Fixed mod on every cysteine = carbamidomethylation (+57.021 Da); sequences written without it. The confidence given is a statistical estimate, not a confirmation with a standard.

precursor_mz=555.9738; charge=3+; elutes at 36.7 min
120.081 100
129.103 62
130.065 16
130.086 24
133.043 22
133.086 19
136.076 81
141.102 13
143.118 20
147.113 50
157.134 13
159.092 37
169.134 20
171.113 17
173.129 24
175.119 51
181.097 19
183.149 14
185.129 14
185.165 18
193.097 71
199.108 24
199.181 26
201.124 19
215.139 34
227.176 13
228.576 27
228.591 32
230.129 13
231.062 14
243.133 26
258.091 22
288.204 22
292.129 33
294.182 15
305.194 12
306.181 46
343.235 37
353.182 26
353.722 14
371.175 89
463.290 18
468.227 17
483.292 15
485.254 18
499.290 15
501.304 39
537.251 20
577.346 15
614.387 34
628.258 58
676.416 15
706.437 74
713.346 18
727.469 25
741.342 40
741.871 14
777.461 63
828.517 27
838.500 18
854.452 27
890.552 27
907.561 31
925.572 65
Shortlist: {"CPLPCIPTLIGTPVK": "99%"}
PTMs: only the fixed ones
Chemical formula: C75H128N18O20S2
Matched intensity: 36%
Source protein: Rac GTPase-activating protein 1 (RACGAP1, Q9H0H5)
Organism: Homo sapiens
Measured neutral mass: 1664.900 Da
Assigned peaks:
120.081 100 unknown
129.103 62 y1-H2O
130.065 16 unknown
130.086 24 y1-NH3
133.043 22 a1
133.086 19 unknown
136.076 81 unknown
141.102 13 unknown
143.118 20 unknown
147.113 50 y1
157.134 13 unknown
159.092 37 unknown
169.134 20 unknown
171.113 17 unknown
173.129 24 unknown
175.119 51 unknown
181.097 19 unknown
183.149 14 unknown
185.129 14 unknown
185.165 18 unknown
193.097 71 unknown
199.108 24 unknown
199.181 26 unknown
201.124 19 unknown
215.139 34 unknown
227.176 13 unknown
228.576 27 unknown
228.591 32 unknown
230.129 13 unknown
231.062 14 unknown
243.133 26 unknown
258.091 22 b2
288.204 22 unknown
292.129 33 unknown
294.182 15 unknown
305.194 12 unknown
306.181 46 unknown
343.235 37 y3
353.182 26 unknown
353.722 14 unknown
371.175 89 b3
463.290 18 y9 2+
468.227 17 b4
483.292 15 y5-H2O
485.254 18 unknown
499.290 15 unknown
501.304 39 y5
537.251 20 unknown
577.346 15 unknown
614.387 34 y6
628.258 58 b5
676.416 15 unknown
706.437 74 unknown
713.346 18 a6
727.469 25 y7
741.342 40 b6
741.871 14 unknown
777.461 63 unknown
828.517 27 y8
838.500 18 unknown
854.452 27 unknown
890.552 27 unknown
907.561 31 y9-H2O
925.572 65 y9

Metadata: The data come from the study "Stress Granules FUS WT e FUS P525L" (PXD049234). This one is from Homo sapiens. Experimental condition: material: stress granule immunoprecipitate; genotype: FUS wild type; treatment: anti-GFP pull-down (GFP-G3BP1); stress: sodium arsenite 0.5 mM. The digesting enzyme was trypsin. Mass spectrometer Orbitrap Exploris 480, fragmentation HCD.